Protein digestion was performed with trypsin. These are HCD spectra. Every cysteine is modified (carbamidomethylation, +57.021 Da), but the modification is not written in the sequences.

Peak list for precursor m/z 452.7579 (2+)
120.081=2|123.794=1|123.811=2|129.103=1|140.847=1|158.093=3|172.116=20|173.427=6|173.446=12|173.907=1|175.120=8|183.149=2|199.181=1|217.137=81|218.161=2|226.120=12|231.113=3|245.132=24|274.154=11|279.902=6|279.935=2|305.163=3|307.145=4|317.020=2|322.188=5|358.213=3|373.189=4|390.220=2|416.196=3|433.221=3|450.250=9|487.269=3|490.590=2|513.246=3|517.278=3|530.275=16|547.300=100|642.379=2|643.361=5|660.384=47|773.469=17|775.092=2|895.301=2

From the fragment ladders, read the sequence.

With m/z 452.7579 and charge 2+, the precursor has a neutral mass of 903.501 Da.

The y-ion series, read from the C-terminus, with a start of 19.018 (water plus a proton):
y1 175.120: +156.102 = R
y2 322.188: +147.068 = F
y3 450.250: +128.062 = Q
y4 547.300: +97.050 = P
y5 660.384: +113.084 = L/I
y6 773.469: +113.085 = L/I
Subtracting the last y ion from MH+: 131.04 = M

b ions, from the N-terminus, starting at a proton (1.007):
b2 245.132: +244.125 = a gap consistent with F + P, or L/I + M
b3 358.213: +113.081 = L/I

The peptide in the match is MLLPQFR, at 903.500 Da by calculation. Telling L from I takes more than these masses.

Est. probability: 0.99
What each peak is: 120.081 is immonium F, 158.093 is y1-NH3, 175.120 is y1, 217.137 is a2, 226.120 is internal PQ, 245.132 is b2, 274.154 is y4^2, 305.163 is y2-NH3, 322.188 is y2, 358.213 is b3, 373.189 is internal PQF, 433.221 is y3-NH3, 450.250 is y3, 530.275 is y4-NH3, 547.300 is y4, 643.361 is y5-NH3, 660.384 is y5, 773.469 is y6